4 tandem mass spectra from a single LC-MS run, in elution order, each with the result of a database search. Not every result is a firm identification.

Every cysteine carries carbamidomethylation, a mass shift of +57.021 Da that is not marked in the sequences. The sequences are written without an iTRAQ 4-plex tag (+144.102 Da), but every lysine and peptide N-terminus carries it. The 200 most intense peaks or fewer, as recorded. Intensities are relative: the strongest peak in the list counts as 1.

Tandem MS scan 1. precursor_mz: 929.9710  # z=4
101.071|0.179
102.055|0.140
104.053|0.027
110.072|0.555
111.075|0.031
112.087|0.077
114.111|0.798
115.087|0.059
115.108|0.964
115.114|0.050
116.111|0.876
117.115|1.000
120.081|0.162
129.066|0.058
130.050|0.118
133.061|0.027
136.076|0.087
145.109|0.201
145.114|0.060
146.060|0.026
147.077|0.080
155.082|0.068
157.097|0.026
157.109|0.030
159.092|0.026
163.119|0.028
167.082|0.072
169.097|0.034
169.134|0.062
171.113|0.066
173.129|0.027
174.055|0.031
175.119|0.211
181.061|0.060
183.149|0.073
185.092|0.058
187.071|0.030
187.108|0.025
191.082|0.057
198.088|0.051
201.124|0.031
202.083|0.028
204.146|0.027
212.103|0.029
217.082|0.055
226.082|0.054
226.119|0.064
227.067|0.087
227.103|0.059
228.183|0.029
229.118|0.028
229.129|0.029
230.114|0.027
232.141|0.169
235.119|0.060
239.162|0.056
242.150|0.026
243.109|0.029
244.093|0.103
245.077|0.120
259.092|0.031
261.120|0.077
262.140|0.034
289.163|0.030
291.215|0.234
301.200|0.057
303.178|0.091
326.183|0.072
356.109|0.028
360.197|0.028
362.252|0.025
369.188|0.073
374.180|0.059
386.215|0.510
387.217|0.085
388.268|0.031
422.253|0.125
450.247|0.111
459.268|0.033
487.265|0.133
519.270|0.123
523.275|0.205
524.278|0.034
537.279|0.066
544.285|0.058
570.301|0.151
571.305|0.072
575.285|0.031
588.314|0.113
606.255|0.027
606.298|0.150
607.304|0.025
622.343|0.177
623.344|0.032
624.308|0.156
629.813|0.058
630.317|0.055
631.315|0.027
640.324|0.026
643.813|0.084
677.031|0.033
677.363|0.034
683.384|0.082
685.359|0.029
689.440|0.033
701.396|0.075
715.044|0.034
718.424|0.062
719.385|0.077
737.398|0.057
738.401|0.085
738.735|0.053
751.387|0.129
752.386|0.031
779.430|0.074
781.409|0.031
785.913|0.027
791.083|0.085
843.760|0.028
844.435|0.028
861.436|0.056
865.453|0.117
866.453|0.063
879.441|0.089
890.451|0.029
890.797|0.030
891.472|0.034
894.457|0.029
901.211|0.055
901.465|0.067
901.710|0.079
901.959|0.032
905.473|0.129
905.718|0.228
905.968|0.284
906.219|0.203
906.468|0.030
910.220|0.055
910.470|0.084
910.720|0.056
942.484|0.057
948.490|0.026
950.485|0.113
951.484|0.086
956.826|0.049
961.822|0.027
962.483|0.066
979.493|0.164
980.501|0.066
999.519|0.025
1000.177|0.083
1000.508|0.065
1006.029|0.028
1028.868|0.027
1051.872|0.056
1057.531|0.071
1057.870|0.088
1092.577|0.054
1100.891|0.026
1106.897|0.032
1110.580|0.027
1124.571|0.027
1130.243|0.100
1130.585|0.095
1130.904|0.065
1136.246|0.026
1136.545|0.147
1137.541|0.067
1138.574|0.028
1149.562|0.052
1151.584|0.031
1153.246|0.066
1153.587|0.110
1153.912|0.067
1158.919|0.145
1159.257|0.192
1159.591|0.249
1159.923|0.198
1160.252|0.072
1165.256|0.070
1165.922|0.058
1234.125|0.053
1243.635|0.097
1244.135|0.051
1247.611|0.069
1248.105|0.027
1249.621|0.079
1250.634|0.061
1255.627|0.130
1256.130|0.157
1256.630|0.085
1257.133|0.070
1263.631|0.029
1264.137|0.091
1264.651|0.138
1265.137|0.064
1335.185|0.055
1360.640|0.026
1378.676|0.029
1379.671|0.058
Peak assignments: 175.119 = y1, 289.163 = y3, 386.215 = y4, 523.275 = y5, 262.140 = y5^2+, 622.343 = y6, 751.387 = y7, 879.441 = y8, 950.485 = y9, 1136.545 = y11, 1249.621 = y12, 1378.676 = y13, 232.141 = b1, 303.178 = b2, 450.247 = b3, 537.279 = b4, 624.308 = b5, 737.398 = b6, 865.453 = b7, 979.493 = b8, 1092.577 = b9, 157.109 = y1-H2O, 369.188 = y4-NH3, 861.436 = y8-H2O, 1360.640 = y13-H2O, 1264.137 = y23-H3PO4^2+, 519.270 = b4-H2O, 606.298 = b5-H2O, 719.385 = b6-H2O, 962.483 = b8-NH3, 1335.185 = b23-H3PO4^2+, 204.146 = a1, 422.253 = a3, 905.473 = parent-H3PO4^4+, 155.082 = int. PG, 171.113 = int. LG, 173.129 = int. SL-CO, 187.071 = int. GE, 201.124 = int. SL, 212.103 = int. PGG, 217.082 = int. ES, 227.103 = int. PE, 229.118 = int. VE, 235.119 = int. HP, 242.150 = int. LQ, 243.109 = int. QN, 101.071 = immonium Q, 102.055 = immonium E, 110.072 = immonium H, 112.087 = immonium R-NH3, 120.081 = immonium F, 145.109 = intact tag, 114.111 = tag reporter, 115.108 = tag reporter, 115.114 = tag reporter, 116.111 = tag reporter, 117.115 = tag reporter, 111.075 = immonium H iso1, 387.217 = y4 iso1, 524.278 = y5 iso1, 607.304 = b5-H2O iso1, 623.344 = y6 iso1, 752.386 = y7 iso1, 866.453 = b7 iso1, 905.718 = parent-H3PO4^4+ iso1, 905.968 = parent-H3PO4^4+ iso2, 906.219 = parent-H3PO4^4+ iso3, 951.484 = y9 iso1, 980.501 = b8 iso1, 1137.541 = y11 iso1, 1250.634 = y12 iso1
Top candidate: SAFSSLQNIPESLRRQS[Phospho]NVELGEAQEVHPGGR
Estimated confidence: low
Other candidates: SAFSSLQNIPES[Phospho]LRRQSNVELGEAQEVHPGGR (low)

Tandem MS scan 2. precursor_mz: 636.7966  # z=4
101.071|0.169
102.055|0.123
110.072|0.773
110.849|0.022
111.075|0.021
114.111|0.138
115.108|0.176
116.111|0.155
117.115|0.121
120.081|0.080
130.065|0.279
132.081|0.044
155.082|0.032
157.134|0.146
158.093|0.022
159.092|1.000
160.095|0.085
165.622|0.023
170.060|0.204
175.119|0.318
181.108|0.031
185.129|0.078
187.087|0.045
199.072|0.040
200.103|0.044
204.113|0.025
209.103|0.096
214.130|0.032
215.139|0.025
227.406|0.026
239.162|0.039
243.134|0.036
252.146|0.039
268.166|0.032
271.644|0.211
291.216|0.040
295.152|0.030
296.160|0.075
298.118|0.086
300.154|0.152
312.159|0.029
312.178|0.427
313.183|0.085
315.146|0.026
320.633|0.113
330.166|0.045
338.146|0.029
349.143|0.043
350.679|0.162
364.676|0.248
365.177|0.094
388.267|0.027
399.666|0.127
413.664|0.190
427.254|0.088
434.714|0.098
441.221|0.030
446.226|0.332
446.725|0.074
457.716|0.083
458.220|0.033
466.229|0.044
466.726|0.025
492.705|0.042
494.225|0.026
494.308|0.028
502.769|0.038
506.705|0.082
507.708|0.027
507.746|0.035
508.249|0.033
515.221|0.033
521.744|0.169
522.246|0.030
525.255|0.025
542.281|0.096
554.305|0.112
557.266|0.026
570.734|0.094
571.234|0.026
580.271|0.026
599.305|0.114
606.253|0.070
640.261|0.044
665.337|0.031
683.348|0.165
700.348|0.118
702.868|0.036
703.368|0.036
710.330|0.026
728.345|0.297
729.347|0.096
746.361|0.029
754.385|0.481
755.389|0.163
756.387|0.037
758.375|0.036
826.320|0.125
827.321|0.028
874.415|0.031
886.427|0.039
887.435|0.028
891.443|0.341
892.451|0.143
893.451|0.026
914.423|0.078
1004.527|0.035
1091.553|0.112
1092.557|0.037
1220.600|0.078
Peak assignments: 175.119 = y1, 312.178 = y2, 441.221 = y3, 554.305 = y4, 683.348 = y5, 754.385 = y6, 891.443 = y7, 446.226 = y7^2+, 1004.527 = y8, 502.769 = y8^2+, 1091.553 = y9, 1220.600 = y10, 702.868 = y12^2+, 640.261 = b4, 320.633 = b4^2+, 349.143 = b5^2+, 826.320 = b6, 413.664 = b6^2+, 506.705 = b7^2+, 570.734 = b8^2+, 606.253 = b9^2+, 158.093 = y1-NH3, 295.152 = y2-NH3, 665.337 = y5-H2O, 874.415 = y7-NH3, 758.375 = y13-NH3^2+, 427.254 = b3-H3PO4, 214.130 = b3-H3PO4^2+, 542.281 = b4-H3PO4, 271.644 = b4-H3PO4^2+, 599.305 = b5-H3PO4, 300.154 = b5-H3PO4^2+, 728.345 = b6-H3PO4, 364.676 = b6-H3PO4^2+, 914.423 = b7-H3PO4, 457.716 = b7-H3PO4^2+, 521.744 = b8-H3PO4^2+, 557.266 = b9-H3PO4^2+, 157.134 = int. AL-CO, 181.108 = int. HA-CO, 185.129 = int. AL, 200.103 = int. QA, 209.103 = int. HA, 215.139 = int. LE-CO, 243.134 = int. LE, 315.146 = int. WQ, 330.166 = int. LES, 338.146 = int. HAE, 101.071 = immonium Q, 102.055 = immonium E, 110.072 = immonium H, 159.092 = immonium W, 114.111 = tag reporter, 115.108 = tag reporter, 116.111 = tag reporter, 117.115 = tag reporter, 111.075 = immonium H iso1, 160.095 = immonium W iso1, 313.183 = y2 iso1, 365.177 = b6-H3PO4^2+ iso1, 446.725 = y7^2+ iso1, 458.220 = b7-H3PO4^2+ iso1, 522.246 = b8-H3PO4^2+ iso1, 571.234 = b8^2+ iso1, 703.368 = y12^2+ iso1, 729.347 = b6-H3PO4 iso1, 755.389 = y6 iso1, 756.387 = y6 iso2, 827.321 = b6 iso1, 892.451 = y7 iso1, 893.451 = y7 iso2, 1092.557 = y9 iso1
Top candidate: RGS[Phospho]DGEWQALESLHAELEHR
Estimated confidence: very high
Order taken from the database: R1-D4

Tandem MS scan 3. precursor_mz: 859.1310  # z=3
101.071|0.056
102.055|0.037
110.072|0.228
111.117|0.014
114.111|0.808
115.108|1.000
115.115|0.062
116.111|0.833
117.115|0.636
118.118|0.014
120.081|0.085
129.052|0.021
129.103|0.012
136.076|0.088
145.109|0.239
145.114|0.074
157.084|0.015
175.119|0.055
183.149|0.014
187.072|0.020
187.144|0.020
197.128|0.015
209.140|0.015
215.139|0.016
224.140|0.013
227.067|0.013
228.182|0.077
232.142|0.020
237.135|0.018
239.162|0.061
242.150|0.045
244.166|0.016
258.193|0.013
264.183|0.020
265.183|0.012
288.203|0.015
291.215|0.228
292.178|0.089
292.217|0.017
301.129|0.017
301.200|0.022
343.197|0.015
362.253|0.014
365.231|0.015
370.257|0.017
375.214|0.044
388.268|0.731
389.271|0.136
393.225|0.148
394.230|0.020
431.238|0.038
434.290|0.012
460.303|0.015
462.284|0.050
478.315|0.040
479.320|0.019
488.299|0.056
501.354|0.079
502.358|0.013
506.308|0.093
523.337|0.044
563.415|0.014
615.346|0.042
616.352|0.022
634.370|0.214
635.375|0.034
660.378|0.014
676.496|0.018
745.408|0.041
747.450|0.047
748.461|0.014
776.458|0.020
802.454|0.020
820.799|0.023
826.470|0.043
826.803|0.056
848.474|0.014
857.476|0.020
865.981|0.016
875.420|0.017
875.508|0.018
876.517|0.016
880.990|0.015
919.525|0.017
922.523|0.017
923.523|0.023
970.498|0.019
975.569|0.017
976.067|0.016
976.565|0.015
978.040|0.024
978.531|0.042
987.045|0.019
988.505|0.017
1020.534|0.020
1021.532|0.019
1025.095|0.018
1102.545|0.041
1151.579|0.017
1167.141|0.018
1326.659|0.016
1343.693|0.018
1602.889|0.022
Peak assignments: 291.215 = y1, 388.268 = y2, 501.354 = y3, 1020.534 = y8, 292.178 = b1, 393.225 = b2, 506.308 = b3, 634.370 = b4, 747.450 = b5, 875.508 = b6, 370.257 = y2-H2O, 745.408 = y11-H3PO4^2+, 1602.889 = y12-H3PO4, 865.981 = y13-H3PO4^2+, 922.523 = y14-H3PO4^2+, 375.214 = b2-H2O, 488.299 = b3-H2O, 880.990 = b13-H3PO4^2+, 264.183 = a1, 365.231 = a2, 478.315 = a3, 826.470 = parent-H3PO4^3+, 187.144 = int. TI-CO, 197.128 = int. TI-H2O, 215.139 = int. TI, 242.150 = int. IQ, 343.197 = int. TIQ, 101.071 = immonium Q, 102.055 = immonium E, 120.081 = immonium F, 145.109 = intact tag, 114.111 = tag reporter, 115.108 = tag reporter, 115.115 = tag reporter, 116.111 = tag reporter, 117.115 = tag reporter, 118.118 = tag reporter iso1, 292.217 = y1 iso1, 389.271 = y2 iso1, 394.230 = b2 iso1, 479.320 = a3 iso1, 502.358 = y3 iso1, 635.375 = b4 iso1, 826.803 = parent-H3PO4^3+ iso1, 876.517 = b6 iso1, 1021.532 = y8 iso1
Top candidate: FTIQLQLS[Phospho]QKSSESELPK
Estimated confidence: high
Other candidates: FTIQLQLSQKSS[Phospho]ESELPK (very low); FTIQLQLSQKS[Phospho]SESELPK (very low)
Order taken from the database: L7-K10, S11-E15

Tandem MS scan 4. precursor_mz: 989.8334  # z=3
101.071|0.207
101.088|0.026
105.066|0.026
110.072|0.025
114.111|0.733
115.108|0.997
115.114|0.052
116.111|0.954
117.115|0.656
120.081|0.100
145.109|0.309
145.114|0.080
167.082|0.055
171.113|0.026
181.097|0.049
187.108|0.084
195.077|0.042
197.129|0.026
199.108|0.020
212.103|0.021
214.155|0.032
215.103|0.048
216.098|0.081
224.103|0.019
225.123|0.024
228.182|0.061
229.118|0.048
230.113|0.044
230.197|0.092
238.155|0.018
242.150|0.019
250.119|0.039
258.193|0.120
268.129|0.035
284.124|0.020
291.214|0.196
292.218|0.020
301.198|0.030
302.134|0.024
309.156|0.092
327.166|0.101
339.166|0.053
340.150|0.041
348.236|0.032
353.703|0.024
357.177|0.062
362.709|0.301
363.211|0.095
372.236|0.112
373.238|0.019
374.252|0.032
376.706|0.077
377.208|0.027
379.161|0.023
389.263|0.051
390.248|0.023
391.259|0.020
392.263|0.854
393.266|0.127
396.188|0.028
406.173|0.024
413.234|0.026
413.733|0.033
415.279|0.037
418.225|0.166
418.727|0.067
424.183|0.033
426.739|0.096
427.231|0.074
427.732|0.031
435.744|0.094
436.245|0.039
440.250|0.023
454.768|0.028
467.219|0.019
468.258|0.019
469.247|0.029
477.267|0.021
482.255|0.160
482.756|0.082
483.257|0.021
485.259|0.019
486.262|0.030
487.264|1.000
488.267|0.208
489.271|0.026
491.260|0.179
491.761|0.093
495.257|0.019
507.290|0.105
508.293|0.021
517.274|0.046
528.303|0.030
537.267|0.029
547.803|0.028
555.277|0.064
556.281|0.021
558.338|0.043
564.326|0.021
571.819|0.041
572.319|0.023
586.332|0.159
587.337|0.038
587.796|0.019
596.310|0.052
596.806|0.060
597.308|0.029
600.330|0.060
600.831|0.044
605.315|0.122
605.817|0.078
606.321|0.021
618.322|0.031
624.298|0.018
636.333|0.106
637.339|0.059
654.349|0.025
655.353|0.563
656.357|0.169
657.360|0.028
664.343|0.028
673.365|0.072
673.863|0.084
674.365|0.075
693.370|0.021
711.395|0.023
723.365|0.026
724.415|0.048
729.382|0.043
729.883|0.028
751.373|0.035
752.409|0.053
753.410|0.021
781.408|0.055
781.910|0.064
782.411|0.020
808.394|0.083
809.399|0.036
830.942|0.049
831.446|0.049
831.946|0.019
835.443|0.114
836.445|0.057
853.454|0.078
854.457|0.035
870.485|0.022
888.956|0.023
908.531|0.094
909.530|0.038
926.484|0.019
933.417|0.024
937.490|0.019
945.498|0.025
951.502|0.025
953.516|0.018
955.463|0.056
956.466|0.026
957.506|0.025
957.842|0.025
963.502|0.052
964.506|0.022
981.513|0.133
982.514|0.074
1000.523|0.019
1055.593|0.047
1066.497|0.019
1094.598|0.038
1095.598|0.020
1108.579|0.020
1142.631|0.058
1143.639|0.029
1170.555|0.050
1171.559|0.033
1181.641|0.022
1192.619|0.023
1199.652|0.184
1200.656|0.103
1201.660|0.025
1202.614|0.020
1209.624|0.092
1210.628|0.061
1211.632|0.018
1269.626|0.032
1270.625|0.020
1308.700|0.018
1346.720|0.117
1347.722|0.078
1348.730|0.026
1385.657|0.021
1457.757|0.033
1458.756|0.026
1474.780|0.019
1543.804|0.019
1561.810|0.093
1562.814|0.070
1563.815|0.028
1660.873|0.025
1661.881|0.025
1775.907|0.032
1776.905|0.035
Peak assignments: 291.214 = y1, 392.263 = y2, 507.290 = y3, 636.333 = y4, 908.531 = y5, 454.768 = y5^2+, 1055.593 = y6, 528.303 = y6^2+, 1142.631 = y7, 571.819 = y7^2+, 1199.652 = y8, 600.330 = y8^2+, 1346.720 = y9, 673.863 = y9^2+, 1474.780 = y10, 1561.810 = y11, 781.408 = y11^2+, 1660.873 = y12, 830.942 = y12^2+, 1775.907 = y13, 258.193 = b1, 372.236 = b3, 487.264 = b4, 586.332 = b5, 374.252 = y2-H2O, 618.322 = y4-H2O, 1181.641 = y8-H2O, 1457.757 = y10-NH3, 729.382 = y10-NH3^2+, 1543.804 = y11-H2O, 1000.523 = y15-NH3^2+, 655.353 = b6-H3PO4, 752.409 = b7-H3PO4, 853.454 = b8-H3PO4, 933.417 = b8-H2O, 981.513 = b9-H3PO4, 1094.598 = b10-H3PO4, 1209.624 = b11-H3PO4, 1308.700 = b12-H3PO4, 230.197 = a1, 558.338 = a5, 171.113 = int. PT-CO, 181.097 = int. PT-H2O, 187.108 = int. VS, 199.108 = int. PT, 212.103 = int. TQ-H2O, 214.155 = int. QI-CO, 215.103 = int. DV, 216.098 = int. SQ, 229.118 = int. ID, 230.113 = int. TQ, 242.150 = int. QI, 284.124 = int. DVS-H2O, 302.134 = int. DVS, 309.156 = int. PTQ-H2O, 327.166 = int. PTQ, 357.177 = int. QID, 440.250 = int. PTQI, 517.274 = int. KED, 555.277 = int. PTQID, 564.326 = int. GSFK, 654.349 = int. PTQIDV, 664.343 = int. FKED, 101.071 = immonium Q, 120.081 = immonium F, 145.109 = intact tag, 114.111 = tag reporter, 115.108 = tag reporter, 115.114 = tag reporter, 116.111 = tag reporter, 117.115 = tag reporter, 292.218 = y1 iso1, 373.238 = b3 iso1, 393.266 = y2 iso1, 488.267 = b4 iso1, 489.271 = b4 iso2, 508.293 = y3 iso1, 556.281 = int. PTQID iso1, 572.319 = y7^2+ iso1, 587.337 = b5 iso1, 600.831 = y8^2+ iso1, 637.339 = y4 iso1, 656.357 = b6-H3PO4 iso1, 657.360 = b6-H3PO4 iso2, 674.365 = y9^2+ iso1, 729.883 = y10-NH3^2+ iso1, 753.410 = b7-H3PO4 iso1, 781.910 = y11^2+ iso1, 782.411 = y11^2+ iso2, 831.446 = y12^2+ iso1, 831.946 = y12^2+ iso2, 854.457 = b8-H3PO4 iso1, 909.530 = y5 iso1, 982.514 = b9-H3PO4 iso1, 1095.598 = b10-H3PO4 iso1, 1143.639 = y7 iso1, 1200.656 = y8 iso1, 1201.660 = y8 iso2, 1210.628 = b11-H3PO4 iso1, 1211.632 = b11-H3PO4 iso2, 1347.722 = y9 iso1, 1348.730 = y9 iso2, 1458.756 = y10-NH3 iso1, 1562.814 = y11 iso1, 1563.815 = y11 iso2, 1661.881 = y12 iso1, 1776.905 = y13 iso1
Top candidate: LGGDVS[Phospho]PTQIDVSQFGSFKEDTK
Estimated confidence: low
Other candidates: LGGDVSPT[Phospho]QIDVSQFGSFKEDTK (low)

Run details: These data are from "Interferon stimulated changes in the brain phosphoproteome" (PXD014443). Derived from Mus musculus. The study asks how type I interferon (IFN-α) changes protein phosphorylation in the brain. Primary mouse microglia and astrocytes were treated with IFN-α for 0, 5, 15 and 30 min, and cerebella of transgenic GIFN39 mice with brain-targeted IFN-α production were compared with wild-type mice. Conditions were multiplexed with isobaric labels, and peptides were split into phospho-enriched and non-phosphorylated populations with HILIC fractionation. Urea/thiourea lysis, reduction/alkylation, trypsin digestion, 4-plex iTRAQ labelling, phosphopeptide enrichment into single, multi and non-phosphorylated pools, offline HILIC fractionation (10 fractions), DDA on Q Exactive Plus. The digesting enzyme was trypsin.